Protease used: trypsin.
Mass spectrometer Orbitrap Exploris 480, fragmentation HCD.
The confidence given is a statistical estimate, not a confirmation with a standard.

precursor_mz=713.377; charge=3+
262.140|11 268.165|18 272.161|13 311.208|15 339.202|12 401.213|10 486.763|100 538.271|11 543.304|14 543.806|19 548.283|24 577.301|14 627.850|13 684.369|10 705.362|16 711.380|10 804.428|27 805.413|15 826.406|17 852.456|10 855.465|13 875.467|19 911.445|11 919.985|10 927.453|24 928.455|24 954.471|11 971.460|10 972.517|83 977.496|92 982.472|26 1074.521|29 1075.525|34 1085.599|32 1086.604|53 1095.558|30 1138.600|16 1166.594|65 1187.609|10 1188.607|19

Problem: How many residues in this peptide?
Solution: 20 residues in total.

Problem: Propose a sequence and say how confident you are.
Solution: AIDEVRPAWGAPAVQAMLDK, 0.99

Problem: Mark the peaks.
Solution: y9²⁺ = 486.763, y18²⁺ = 977.496, y9 = 972.517, b11 = 1166.594, b10 = 1095.558, y7 = 804.428, b10²⁺ = 548.283, y8 = 875.467, internal-PAV = 268.165, a11 = 1138.600, y6 = 705.362, y5 = 577.301, a3 = 272.161, y16²⁺ = 855.465, internal-APAV = 339.202, y2 = 262.140, y17²⁺ = 919.985, b6 = 684.369, b8 = 852.456

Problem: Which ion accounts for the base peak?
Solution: The peak at m/z 486.763 comes from y9²⁺, that is, the last 9 residues (PAVQAMLDK), charge 2+.

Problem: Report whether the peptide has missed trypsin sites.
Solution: No, none.

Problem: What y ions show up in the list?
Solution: y2, y5, y6, y7, y8, y9, y16, y17 and y18.

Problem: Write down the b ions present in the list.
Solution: b6, b8, b10 and b11.